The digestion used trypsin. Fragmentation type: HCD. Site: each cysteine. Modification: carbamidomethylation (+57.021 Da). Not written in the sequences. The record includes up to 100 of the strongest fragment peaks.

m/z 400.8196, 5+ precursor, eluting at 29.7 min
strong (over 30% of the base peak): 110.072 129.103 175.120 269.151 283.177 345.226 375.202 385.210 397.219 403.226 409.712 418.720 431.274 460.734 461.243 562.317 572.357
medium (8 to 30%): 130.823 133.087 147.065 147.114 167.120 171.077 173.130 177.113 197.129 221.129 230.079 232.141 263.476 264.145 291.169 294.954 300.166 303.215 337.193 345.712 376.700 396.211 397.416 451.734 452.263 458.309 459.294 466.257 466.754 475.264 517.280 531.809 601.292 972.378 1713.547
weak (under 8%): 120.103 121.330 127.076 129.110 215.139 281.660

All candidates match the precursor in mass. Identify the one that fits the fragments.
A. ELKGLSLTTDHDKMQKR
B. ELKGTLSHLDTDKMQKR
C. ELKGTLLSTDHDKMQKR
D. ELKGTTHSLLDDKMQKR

The peptide is ELKGTTHSLLDDKMQKR (D). b and y ions matched to peaks: 8 for A, 8 for B, 8 for C and 10 for D.

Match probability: 0.99
What each peak is: {"110.07": "imm H", "175.12": "y1", "177.11": "b3-H2O++", "215.14": "a2", "269.15": "y6+++", "281.66": "y4++", "303.22": "y2", "337.19": "y5-NH3++", "345.71": "y5++", "375.20": "b7-H2O++", "397.22": "p-H2O^5", "397.42": "p-NH3^5", "403.23": "y6++", "418.72": "b8-H2O++", "431.27": "y3", "451.73": "y7-H2O++", "460.73": "y7++", "475.26": "b9-H2O++", "517.28": "y8++", "531.81": "b10-H2O++", "562.32": "y4"}